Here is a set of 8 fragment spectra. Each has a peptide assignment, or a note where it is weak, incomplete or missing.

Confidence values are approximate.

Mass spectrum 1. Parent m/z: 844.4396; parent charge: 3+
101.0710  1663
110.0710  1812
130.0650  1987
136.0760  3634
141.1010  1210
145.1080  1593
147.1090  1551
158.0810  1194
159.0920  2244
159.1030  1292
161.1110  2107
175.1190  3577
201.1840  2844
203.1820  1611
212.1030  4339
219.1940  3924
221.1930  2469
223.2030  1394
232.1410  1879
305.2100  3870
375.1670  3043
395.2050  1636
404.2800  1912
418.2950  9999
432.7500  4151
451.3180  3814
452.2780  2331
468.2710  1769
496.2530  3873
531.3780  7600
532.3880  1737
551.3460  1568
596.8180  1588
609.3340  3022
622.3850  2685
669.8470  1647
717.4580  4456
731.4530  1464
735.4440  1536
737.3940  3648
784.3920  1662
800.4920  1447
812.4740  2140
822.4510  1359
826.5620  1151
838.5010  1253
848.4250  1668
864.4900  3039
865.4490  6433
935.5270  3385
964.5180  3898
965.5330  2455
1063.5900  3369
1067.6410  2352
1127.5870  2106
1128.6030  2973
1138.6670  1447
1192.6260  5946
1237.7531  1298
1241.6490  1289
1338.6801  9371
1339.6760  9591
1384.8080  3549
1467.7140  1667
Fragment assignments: 101.0710 [Imm-Q], 136.0760 [Imm-Y], 159.0920 [Imm-W], 175.1190 [y1], 212.1030 [int(PN)], 232.1410 [y2], 305.2100 [cleaved tag], 375.1670 [int(PNY)], 395.2050 [y3], 418.2950 [b1], 496.2530 [y4], 531.3780 [b2], 609.3340 [y5], 669.8470 [y11 2+], 717.4580 [b3], 737.3940 [y6], 800.4920 [b4-CH4SO], 848.4250 [y7-NH3], 864.4900 [b4], 865.4490 [y7], 935.5270 [b5], 964.5180 [y8], 1063.5900 [b6], 1127.5870 [y9], 1192.6260 [b7], 1241.6490 [y10], 1338.6801 [y11], 1339.6760 [y11 13C], 1467.7140 [y12]
Hits:
* [+304.2054]-ILWM[+15.9949]AQEPNYVQQLTYGR picked at isotope +1: near certain, 98%
Monoisotopic mass: 2529.2993 Da
Stretches of unproven order: none

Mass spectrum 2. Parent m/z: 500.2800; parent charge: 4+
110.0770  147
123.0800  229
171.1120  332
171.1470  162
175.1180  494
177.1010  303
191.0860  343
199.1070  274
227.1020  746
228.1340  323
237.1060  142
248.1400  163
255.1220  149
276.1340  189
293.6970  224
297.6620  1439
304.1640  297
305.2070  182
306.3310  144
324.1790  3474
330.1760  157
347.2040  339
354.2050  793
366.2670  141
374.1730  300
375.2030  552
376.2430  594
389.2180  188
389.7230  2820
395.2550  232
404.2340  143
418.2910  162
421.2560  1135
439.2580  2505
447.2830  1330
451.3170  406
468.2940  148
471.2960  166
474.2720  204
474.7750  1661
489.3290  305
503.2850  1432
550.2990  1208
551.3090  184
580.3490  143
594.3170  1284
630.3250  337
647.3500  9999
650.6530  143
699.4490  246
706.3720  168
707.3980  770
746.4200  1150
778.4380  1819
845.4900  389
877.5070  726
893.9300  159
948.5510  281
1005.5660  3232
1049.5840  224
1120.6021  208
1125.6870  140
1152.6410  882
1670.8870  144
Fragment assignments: 171.1120 [int(AV)], 175.1180 [y1], 199.1070 [int(PE-CO)], 227.1020 [int(PE)], 228.1340 [int(VAG)], 276.1340 [int(AGF)], 304.1640 [int(GFV)], 324.1790 [y5 2+], 374.1730 [int(PEF)], 375.2030 [int(VAGF)], 376.2430 [b1], 404.2340 [y3-NH3], 421.2560 [y3], 447.2830 [b2], 550.2990 [y4], 594.3170 [b3], 630.3250 [y5-NH3], 647.3500 [y5], 707.3980 [b4], 746.4200 [y6], 778.4380 [b5], 845.4900 [y7], 877.5070 [b6], 948.5510 [b7], 1005.5660 [b8], 1049.5840 [y9], 1120.6021 [y10], 1152.6410 [b9]
Hits:
* [+304.2054]-AAM[+15.9949]LAVAGFVVPEFVR picked at isotope +1: near certain, 99%
Monoisotopic mass: 1996.1123 Da
Stretches of unproven order: F14-V15

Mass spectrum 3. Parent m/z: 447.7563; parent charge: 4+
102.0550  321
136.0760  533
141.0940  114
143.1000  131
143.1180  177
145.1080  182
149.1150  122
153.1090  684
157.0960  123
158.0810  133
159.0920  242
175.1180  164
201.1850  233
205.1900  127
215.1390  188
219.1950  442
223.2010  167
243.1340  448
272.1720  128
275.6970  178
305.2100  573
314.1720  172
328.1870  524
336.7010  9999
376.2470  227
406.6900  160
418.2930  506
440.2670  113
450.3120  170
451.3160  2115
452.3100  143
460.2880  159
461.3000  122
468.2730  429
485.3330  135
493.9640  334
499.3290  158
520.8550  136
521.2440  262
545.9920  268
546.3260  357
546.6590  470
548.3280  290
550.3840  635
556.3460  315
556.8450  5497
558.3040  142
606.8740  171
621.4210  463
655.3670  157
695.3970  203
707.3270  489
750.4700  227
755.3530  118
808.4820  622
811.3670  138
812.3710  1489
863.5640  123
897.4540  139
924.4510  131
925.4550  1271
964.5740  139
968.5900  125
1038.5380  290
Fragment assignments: 136.0760 [Imm-Y], 275.6970 [y2 2+], 305.2100 [cleaved tag], 314.1720 [int(LQ[+0.9840]A)], 451.3160 [y1], 468.2730 [b1], 550.3840 [y2], 621.4210 [y3], 750.4700 [y4], 755.3530 [b4], 812.3710 [b5], 897.4540 [a6], 925.4550 [b6], 1038.5380 [b7]
Hits:
* [+304.2054]-YGDDGILQ[+0.9840]AVK[+304.2054]: likely, 65%
* [+304.2054]-YGDDGILQAVK[+304.2054] picked at isotope +1: long shot, 25%

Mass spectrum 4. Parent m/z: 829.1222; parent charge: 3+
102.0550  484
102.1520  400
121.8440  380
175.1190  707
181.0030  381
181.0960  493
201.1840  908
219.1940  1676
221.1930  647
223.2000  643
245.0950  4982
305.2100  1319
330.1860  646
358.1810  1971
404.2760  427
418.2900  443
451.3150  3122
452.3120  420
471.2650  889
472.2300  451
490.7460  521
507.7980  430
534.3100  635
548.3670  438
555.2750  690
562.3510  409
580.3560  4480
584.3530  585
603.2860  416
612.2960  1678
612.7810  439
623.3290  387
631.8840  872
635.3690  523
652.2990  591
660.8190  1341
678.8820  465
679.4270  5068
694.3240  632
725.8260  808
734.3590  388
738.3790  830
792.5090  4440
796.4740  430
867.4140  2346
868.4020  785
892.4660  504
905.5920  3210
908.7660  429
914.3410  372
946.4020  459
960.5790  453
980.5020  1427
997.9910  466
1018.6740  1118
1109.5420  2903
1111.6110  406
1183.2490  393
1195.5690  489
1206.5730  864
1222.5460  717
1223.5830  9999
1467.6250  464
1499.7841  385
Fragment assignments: 102.0550 [Imm-E], 245.0950 [int(PM[+15.9949])], 305.2100 [cleaved tag], 451.3150 [y1], 534.3100 [b2], 562.3510 [y2-H2O], 580.3560 [y2], 631.8840 [y8 2+], 635.3690 [b3], 679.4270 [y3], 738.3790 [b4], 792.5090 [y4], 867.4140 [b5], 905.5920 [y5], 980.5020 [b6], 1018.6740 [y6], 1109.5420 [b7], 1223.5830 [b8]
Hits:
* [+304.2054]-TQTCELENPM[+15.9949]ILLVEK[+304.2054]: near certain, 99%
Monoisotopic mass: 2484.3429 Da
Stretches of unproven order: T1-Q2, P9-M10

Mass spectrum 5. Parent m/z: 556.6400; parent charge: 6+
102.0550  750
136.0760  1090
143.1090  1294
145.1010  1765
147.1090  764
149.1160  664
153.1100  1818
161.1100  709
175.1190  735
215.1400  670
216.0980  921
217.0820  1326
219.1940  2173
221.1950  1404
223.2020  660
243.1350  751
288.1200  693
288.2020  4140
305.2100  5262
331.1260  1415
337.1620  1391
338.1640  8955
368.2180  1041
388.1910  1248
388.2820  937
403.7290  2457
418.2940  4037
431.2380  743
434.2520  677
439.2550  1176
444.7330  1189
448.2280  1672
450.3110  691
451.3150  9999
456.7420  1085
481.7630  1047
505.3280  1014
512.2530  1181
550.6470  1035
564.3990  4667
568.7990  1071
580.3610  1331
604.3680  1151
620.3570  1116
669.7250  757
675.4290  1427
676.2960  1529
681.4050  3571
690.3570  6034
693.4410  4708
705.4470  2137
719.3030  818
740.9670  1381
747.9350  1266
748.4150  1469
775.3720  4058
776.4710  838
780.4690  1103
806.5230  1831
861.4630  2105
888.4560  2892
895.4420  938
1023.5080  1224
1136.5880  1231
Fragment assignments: 102.0550 [Imm-E], 288.1200 [int(TDA)], 305.2100 [cleaved tag], 331.1260 [int(SDQ)], 418.2940 [b1], 451.3150 [y1], 505.3280 [b2], 564.3990 [y2], 604.3680 [int(GNK[+304.2054])], 620.3570 [b3], 675.4290 [y3-H2O], 693.4410 [y3], 705.4470 [y7 2+], 740.9670 [y8 2+], 748.4150 [b4], 806.5230 [y4], 895.4420 [b5], 1023.5080 [b6], 1136.5880 [b7]
Hits:
* [+304.2054]-ISDQM[+15.9949]QINTDVTDAAGNK[+304.2054]IEIK[+304.2054] picked at isotope +2: likely, 75%
* [+304.2054]-ISDQM[+15.9949]QIN[+0.9840]TDVTDAAGNK[+304.2054]IEIK[+304.2054] picked at isotope +1: long shot, 20%

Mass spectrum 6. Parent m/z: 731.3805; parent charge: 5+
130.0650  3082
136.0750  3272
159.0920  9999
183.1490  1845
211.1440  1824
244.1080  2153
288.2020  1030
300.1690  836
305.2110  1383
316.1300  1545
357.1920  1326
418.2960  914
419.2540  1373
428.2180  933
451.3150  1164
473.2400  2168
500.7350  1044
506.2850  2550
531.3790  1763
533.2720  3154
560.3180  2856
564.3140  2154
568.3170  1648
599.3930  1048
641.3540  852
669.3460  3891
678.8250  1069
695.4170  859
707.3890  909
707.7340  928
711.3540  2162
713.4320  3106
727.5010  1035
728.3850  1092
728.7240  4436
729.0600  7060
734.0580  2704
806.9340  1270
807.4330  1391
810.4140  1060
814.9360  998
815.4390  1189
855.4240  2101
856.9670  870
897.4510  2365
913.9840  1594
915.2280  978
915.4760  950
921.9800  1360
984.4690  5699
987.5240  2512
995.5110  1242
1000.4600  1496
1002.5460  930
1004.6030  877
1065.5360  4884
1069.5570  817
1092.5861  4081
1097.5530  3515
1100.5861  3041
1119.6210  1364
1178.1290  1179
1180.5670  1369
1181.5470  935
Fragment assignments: 136.0750 [Imm-Y], 159.0920 [Imm-W], 183.1490 [int(LP-CO)], 211.1440 [int(LP)], 244.1080 [int(WG)], 288.2020 [y2], 300.1690 [int(LW)], 305.2110 [cleaved tag], 316.1300 [int(WE)], 357.1920 [int(LWG)], 419.2540 [b1], 473.2400 [int(PLFD)], 506.2850 [b2], 533.2720 [y9 2+], 564.3140 [y4], 641.3540 [a3], 669.3460 [b3], 711.3540 [y5], 734.0580 [y16 3+], 806.9340 [y11 2+], 807.4330 [y11 2+ 13C], 810.4140 [y6], 855.4240 [b4], 897.4510 [y7], 921.9800 [y13 2+], 984.4690 [b5], 995.5110 [y14 2+], 1065.5360 [y9], 1069.5570 [a6], 1097.5530 [b6], 1100.5861 [y16 2+], 1180.5670 [y10]
Hits:
* [+304.2054]-NSYWELWGLPLFDDK[+304.2054]DPASVM[+15.9949]FELR: likely, 75%
* none of these: long shot, 25%

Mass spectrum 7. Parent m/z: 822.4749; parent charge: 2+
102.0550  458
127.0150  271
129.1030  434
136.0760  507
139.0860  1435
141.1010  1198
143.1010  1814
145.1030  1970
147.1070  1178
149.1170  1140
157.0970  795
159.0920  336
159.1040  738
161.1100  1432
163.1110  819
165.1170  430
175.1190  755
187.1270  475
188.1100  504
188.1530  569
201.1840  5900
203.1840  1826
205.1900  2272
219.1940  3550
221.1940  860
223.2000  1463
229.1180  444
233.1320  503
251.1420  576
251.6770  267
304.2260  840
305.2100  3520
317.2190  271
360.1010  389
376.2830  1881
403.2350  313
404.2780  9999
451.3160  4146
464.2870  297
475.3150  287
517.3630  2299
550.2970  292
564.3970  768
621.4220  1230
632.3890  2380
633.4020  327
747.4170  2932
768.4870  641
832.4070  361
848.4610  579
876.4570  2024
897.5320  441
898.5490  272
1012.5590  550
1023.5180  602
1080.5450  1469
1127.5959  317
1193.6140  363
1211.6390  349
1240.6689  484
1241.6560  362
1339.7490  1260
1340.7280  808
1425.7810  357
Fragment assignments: 102.0550 [Imm-E], 229.1180 [int(IN[+0.9840])], 305.2100 [cleaved tag], 360.1010 [int(N[+0.9840]DE)], 376.2830 [a1], 404.2780 [b1], 451.3160 [y1], 517.3630 [b2], 564.3970 [y2], 621.4220 [y3], 632.3890 [b3], 747.4170 [b4], 768.4870 [y4], 848.4610 [a5], 876.4570 [b5], 897.5320 [y5], 1012.5590 [y6], 1023.5180 [b6], 1080.5450 [b7], 1127.5959 [y7], 1240.6689 [y8]
Hits:
* [+304.2054]-VIN[+0.9840]DEFGLK[+304.2054]: near certain, 99%
Monoisotopic mass: 1642.9391 Da
Stretches of unproven order: none

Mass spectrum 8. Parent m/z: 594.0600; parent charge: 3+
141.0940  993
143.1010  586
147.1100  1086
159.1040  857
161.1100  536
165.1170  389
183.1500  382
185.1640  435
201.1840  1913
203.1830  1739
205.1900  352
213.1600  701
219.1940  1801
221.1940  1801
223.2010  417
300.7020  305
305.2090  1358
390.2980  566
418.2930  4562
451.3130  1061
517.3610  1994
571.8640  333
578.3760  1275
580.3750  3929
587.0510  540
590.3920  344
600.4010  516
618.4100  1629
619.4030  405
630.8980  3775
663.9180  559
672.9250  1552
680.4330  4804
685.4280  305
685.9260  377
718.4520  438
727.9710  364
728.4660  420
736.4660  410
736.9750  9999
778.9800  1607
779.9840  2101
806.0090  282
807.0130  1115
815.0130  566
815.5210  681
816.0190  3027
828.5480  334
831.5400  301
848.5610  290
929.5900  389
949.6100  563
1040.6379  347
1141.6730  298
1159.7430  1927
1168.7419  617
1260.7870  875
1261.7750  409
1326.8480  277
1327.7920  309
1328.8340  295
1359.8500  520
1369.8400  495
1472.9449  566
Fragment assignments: 305.2090 [cleaved tag], 390.2980 [a1], 418.2930 [b1], 451.3130 [y1], 517.3610 [b2], 571.8640 [y7-NH3 2+], 580.3750 [y7 2+], 587.0510 [precursor-H2O 3+], 590.3920 [y2-NH3], 600.4010 [b3-H2O], 618.4100 [b3], 630.8980 [y8 2+], 663.9180 [b9 2+], 680.4330 [y9 2+], 718.4520 [y3-NH3], 828.5480 [b5], 831.5400 [y4-NH3], 848.5610 [y4], 929.5900 [b6], 949.6100 [y5], 1159.7430 [y7], 1260.7870 [y8], 1326.8480 [b9], 1359.8500 [y9]
Hits:
* [+304.2054]-LVTPLTLQRK[+304.2054] picked at isotope +3: near certain, 99%
Monoisotopic mass: 1776.1447 Da
Stretches of unproven order: P4-L5, L7-R9

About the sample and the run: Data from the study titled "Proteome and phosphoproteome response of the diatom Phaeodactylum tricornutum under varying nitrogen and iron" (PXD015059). The origin of the sample is Phaeodactylum tricornutum. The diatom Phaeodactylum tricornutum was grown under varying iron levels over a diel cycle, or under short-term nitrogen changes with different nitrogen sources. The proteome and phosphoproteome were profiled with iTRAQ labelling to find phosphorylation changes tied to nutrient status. Proteins were cut into peptides with trypsin. The experiment used LTQ Orbitrap Velos as its mass spectrometer.